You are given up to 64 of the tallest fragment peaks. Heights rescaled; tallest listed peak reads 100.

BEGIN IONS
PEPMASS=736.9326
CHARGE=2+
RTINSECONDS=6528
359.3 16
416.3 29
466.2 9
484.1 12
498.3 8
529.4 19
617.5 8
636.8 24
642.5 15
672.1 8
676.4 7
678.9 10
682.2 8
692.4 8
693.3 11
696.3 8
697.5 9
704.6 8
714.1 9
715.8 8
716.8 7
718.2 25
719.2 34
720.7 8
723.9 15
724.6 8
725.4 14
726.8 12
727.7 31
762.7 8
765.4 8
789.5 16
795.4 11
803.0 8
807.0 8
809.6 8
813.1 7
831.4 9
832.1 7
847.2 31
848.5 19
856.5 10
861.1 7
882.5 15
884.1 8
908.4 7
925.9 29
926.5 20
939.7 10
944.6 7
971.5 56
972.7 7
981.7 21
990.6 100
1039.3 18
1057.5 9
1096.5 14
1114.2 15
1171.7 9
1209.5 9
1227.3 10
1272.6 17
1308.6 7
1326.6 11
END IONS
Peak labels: 359.3 y3 +LVK | 416.3 y4 +G | 529.4 y5 +I | 642.5 y6 +L | 856.5 y8 +DV | 971.5 y9 +D | 1171.7 y11 +SI | 1272.6 y12 +T | 636.8 y12++ | 617.5 b6 | 831.4 b8 +DV | 944.6 b9 +L | 1057.5 b10 +I | 1326.6 b13 +GLV | 926.5 b9-H2O | 1096.5 b11-H2O | 1308.6 b13-H2O | 727.7 p-H2O++
Likeliest peptide: SITSIDDVLIGLVK (99%)
Monoisotopic mass: 1471.8498 Da; Intensity explained: 33%; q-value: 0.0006; Source protein: V-type proton ATPase subunit H (KIW84_042760, A0A9D5AQX7); Location: 154-167; Order taken from the database: S1-I2, S4-I5, D7-V8, L12-V13

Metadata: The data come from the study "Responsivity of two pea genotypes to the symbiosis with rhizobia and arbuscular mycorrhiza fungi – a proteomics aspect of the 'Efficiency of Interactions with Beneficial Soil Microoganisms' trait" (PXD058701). The sample was obtained from Lathyrus oleraceus. Experimental condition: strain: k-3358 (low responsive); material: root; treatment: Rhizobium leguminosarum bv. viciae RCAM 1026 + arbuscular mycorrhizal fungi; time: 4 weeks growth; medium: non-sterile soil. Cleavage enzyme: trypsin. Data were collected with CID fragmentation on LTQ Orbitrap. Fragment masses are of low resolution, good to about 0.5 m/z.